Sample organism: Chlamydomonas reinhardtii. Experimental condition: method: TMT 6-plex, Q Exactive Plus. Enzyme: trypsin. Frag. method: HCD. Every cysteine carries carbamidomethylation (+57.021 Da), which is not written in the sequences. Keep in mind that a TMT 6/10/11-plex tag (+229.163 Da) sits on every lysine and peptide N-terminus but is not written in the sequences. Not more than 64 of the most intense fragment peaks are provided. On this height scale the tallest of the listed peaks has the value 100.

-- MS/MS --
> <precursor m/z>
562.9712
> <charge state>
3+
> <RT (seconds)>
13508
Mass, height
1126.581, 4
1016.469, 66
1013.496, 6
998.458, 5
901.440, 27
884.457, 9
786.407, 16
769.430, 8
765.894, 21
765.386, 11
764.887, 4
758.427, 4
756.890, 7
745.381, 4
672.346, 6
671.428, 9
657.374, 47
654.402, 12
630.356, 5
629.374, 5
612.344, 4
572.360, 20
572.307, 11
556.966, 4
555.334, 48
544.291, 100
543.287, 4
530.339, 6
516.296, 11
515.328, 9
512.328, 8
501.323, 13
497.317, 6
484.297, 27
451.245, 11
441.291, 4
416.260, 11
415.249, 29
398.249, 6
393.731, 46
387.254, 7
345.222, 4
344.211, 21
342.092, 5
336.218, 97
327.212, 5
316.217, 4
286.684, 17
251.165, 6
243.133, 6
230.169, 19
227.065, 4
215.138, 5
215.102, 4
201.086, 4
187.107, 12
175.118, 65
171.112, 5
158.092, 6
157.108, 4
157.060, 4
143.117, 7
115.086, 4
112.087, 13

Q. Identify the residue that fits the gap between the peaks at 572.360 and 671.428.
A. Spacing 99.068 -> valine (V), residue mass 99.068.

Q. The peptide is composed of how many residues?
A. It contains 13 residues.

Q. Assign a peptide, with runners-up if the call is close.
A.
* NAELEDDVAGLRR (prob. 99%)

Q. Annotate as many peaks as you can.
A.
175.118  y1
501.323  y4
251.165  y4(2+)
572.360  y5
286.684  y5(2+)
671.428  y6
336.218  y6(2+)
393.731  y7(2+)
451.245  y8(2+)
572.307  y10(2+)
672.346  y12(2+)
344.211  b1
415.249  b2
544.291  b3
657.374  b4
901.440  b6
1016.469  b7
756.890  b12(2+)
157.108  y1-18
158.092  y1-17
484.297  y4-17
555.334  y5-17
654.402  y6-17
769.430  y7-17
884.457  y8-17
1013.496  y9-17
1126.581  y10-17
998.458  b7-18
316.217  a1
387.254  a2
516.296  a3
556.966  p-18(3+)
143.117  int VA-28
171.112  int VA
187.107  int DV-28
201.086  int AE
215.102  int DV
215.138  int EL-28
243.133  int EL
327.212  int GLR
398.249  int AGLR
112.087  Imm-R-17
230.169  whole tag